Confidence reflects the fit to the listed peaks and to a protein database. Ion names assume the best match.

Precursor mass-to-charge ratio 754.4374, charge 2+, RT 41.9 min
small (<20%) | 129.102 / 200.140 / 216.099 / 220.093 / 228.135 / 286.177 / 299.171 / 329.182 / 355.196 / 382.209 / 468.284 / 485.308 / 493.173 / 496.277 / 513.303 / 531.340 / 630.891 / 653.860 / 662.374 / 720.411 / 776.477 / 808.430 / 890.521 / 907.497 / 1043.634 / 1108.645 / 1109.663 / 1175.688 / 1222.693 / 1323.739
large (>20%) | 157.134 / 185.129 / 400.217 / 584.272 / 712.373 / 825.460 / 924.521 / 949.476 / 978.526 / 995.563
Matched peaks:
  220.093 y2
  584.272 y5
  712.373 y6
  825.460 y7
  924.521 y8
  995.563 y9
  1108.645 y10
  1222.693 y11
  1323.739 y12
  662.374 y12^2
  185.129 b2
  286.177 b3
  400.217 b4
  513.303 b5
  1175.688 b11
  808.430 y7-NH3
  907.497 y8-NH3
  978.526 y9-NH3
  653.860 y12-NH3^2
  382.209 b4-H2O
  496.277 b5-NH3
  1043.634 b10-H2O
  157.134 a2
  485.308 a5
  200.140 int(NI-CO)
  216.099 int(TN)
  228.135 int(NI)
  299.171 int(NIA)
  329.182 int(LTN)
ID: ALTNIAVLKHNLNS, 0.99
Modified residues: none
Elemental formula: C66H114N20O20
Monoisotopic mass: 1506.8518 Da
Intensity explained: 81%
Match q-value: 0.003
Protein match: HLA class II histocompatibility antigen, DQ alpha 1 chain (HLA-DQA1, P01909)
Protein positions: 84-97
Organism: Homo sapiens
Observed mass: 1506.860 Da

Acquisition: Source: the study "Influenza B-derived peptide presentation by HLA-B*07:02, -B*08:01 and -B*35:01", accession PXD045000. The sample was obtained from Homo sapiens. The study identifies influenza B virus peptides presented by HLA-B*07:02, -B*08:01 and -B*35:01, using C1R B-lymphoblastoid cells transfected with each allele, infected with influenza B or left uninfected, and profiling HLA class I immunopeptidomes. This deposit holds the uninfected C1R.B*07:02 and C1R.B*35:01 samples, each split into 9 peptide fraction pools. Cryomilled cell lysis, HLA-I immunoaffinity purification with W6/32, acid elution, RP-HPLC fractionation pooled into 9 pools, iRT peptides spiked; DDA LC-MS/MS on Q Exactive Plus. Sample details: strain: C1R.B*35:01; material: B-lymphoblastoid cells; genotype: transfected with HLA-B*35:01; treatment: uninfected; extract: HLA class I peptides immunopurified with W6/32 antibody; fraction: pool 9. The experiment did not involve protease digestion of the sample.